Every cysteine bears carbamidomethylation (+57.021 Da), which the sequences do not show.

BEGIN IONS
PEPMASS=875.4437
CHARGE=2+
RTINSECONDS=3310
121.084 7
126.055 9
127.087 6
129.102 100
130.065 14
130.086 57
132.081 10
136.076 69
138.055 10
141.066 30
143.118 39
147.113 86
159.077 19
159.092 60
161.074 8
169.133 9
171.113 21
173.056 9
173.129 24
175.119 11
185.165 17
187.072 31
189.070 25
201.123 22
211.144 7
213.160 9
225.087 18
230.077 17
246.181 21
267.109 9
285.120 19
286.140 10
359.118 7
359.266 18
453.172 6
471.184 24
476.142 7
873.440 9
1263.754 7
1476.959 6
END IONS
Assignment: ADGDGMLGLDEFAVLVK, 40%; alternatively ADGDGMIGIDEFAVLVK, 40%
Measured neutral mass: 1748.873 Da
Explained peaks for the leading candidate:
y1-18	129.102
y1-17	130.086
y1	147.113
a2	159.077
b2	187.072
int. GDG	230.077
y2	246.181
int. GLD	286.140
b4	359.118
y3	359.266

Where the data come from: The sample: organism: Vibrio anguillarum. Digestion protease: trypsin. Instrument: Q Exactive; fragmentation: HCD.